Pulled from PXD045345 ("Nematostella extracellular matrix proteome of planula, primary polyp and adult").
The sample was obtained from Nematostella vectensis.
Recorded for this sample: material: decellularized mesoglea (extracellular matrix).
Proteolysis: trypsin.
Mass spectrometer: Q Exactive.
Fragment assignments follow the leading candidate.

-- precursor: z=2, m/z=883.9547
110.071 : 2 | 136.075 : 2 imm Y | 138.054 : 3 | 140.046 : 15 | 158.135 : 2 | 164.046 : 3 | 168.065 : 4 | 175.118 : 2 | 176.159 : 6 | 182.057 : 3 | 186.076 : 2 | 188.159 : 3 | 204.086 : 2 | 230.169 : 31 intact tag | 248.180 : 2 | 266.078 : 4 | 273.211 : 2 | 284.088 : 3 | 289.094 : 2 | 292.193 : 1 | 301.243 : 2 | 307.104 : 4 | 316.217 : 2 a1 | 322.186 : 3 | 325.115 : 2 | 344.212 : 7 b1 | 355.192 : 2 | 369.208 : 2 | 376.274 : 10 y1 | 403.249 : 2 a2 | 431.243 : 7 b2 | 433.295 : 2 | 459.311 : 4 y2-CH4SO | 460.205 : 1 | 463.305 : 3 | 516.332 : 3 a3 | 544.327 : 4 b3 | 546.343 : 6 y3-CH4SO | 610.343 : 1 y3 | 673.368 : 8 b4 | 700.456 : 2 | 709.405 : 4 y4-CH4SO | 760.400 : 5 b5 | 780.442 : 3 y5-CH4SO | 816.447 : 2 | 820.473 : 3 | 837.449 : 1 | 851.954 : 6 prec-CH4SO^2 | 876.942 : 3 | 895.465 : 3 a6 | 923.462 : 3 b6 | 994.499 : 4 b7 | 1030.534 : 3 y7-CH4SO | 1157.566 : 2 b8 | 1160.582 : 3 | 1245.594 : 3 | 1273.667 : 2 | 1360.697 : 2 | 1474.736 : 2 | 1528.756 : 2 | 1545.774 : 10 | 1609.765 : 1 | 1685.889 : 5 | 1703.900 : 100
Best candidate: [TMT6plex]-NSLESYAYSM[Oxidation]K[TMT6plex]
Reliability: confident
PTMs: a TMT 6/10/11-plex tag on the N-terminus, oxidation on M10 and a TMT 6/10/11-plex tag on K11
Explained intensity: 35%
Backbone bonds with an ion: 9 of 10
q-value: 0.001
Source protein: Uncharacterized protein (NEMVEDRAFT_v1g189485, A7SG65)
Organism: Nematostella vectensis
Residues whose order the peaks leave open: S9-M10